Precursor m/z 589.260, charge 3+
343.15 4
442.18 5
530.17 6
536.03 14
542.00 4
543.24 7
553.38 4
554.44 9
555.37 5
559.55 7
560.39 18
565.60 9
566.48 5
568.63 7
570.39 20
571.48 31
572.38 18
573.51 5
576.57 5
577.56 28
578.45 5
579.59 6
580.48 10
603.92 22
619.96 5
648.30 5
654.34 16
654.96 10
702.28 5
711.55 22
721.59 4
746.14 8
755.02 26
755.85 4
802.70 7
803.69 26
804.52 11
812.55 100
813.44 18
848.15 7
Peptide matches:
#1 AADSNTSSSDNNSSRPR, 0.90
Chemical formula: C65H108N26O32 | Share of listed intensity explained: 44% | Bond coverage: 6 of 16 | Neutral mass: 1764.758 Da | Order taken from the database: S7-R17
Explained peaks:
343.15 4 ?
442.18 5 b5-NH3
530.17 6 ?
536.03 14 ?
542.00 4 ?
543.24 7 b6-NH3
553.38 4 ?
554.44 9 ?
555.37 5 ?
559.55 7 ?
560.39 18 y10(2+) or b6
565.60 9 y16(3+)
566.48 5 ?
568.63 7 ?
570.39 20 ?
571.48 31 ?
572.38 18 ?
573.51 5 ?
576.57 5 ?
577.56 28 ?
578.45 5 ?
579.59 6 ?
580.48 10 ?
603.92 22 y11(2+)
619.96 5 ?
648.30 5 ?
654.34 16 y12(2+)
654.96 10 ?
702.28 5 ?
711.55 22 y13(2+)
721.59 4 ?
746.14 8 ?
755.02 26 y14(2+)
755.85 4 ?
802.70 7 ?
803.69 26 ?
804.52 11 ?
812.55 100 y15(2+)
813.44 18 ?
848.15 7 y16(2+)

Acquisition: Enzymatic digestion was performed using trypsin. Spectra from LTQ Orbitrap Velos, fragmentation method CID. Fragments were measured at unit resolution, so match them within 0.5 m/z.